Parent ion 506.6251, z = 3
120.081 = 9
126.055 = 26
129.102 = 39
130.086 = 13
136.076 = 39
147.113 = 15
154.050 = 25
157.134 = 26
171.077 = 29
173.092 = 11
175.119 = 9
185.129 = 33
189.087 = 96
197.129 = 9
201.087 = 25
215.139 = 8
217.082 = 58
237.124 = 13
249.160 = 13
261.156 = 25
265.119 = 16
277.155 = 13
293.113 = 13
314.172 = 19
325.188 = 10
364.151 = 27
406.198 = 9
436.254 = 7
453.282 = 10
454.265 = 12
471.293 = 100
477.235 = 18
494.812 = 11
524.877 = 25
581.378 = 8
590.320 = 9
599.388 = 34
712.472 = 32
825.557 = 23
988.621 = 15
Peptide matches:
1) SELAEYLIKPLNK, 0.99
Chemical formula: C70H116N16O21 | Calculated mass: 1516.8501 Da | Mass error: +2.2 ppm | Matched intensity: 81% | Cleavages seen: 8 of 12 | Protein: E3 UFM1-protein ligase 1 (UFL1, O94874) | Observed mass: 1516.853 Da
Annotation: 129.102: y1-H2O; 130.086: y1-NH3; 136.076: Y immonium; 147.113: y1; 157.134: internal LA-CO; 173.092: internal AE-CO; 185.129: internal LA; 189.087: a2; 201.087: internal AE; 217.082: b2; 249.160: internal YL-CO; 261.156: y2; 265.119: internal EY-CO; 277.155: internal YL; 293.113: internal EY; 314.172: internal ELA; 325.188: internal PLN; 364.151: internal AEY; 406.198: internal EYL; 453.282: y4-H2O; 454.265: y4-NH3; 471.293: y4; 477.235: internal LAEY; 494.812: y8²⁺; 599.388: y5; 712.472: y6; 825.557: y7; 988.621: y8

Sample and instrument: Sample origin: Homo sapiens. Conditions of this sample: clinical group: histologically normal; time: fetal; material: liver; extract: basic reversed-phase peptide fractionation; method: basic reversed-phase fractionation, LTQ Orbitrap Elite; fraction: 13. Fragmentation | HCD.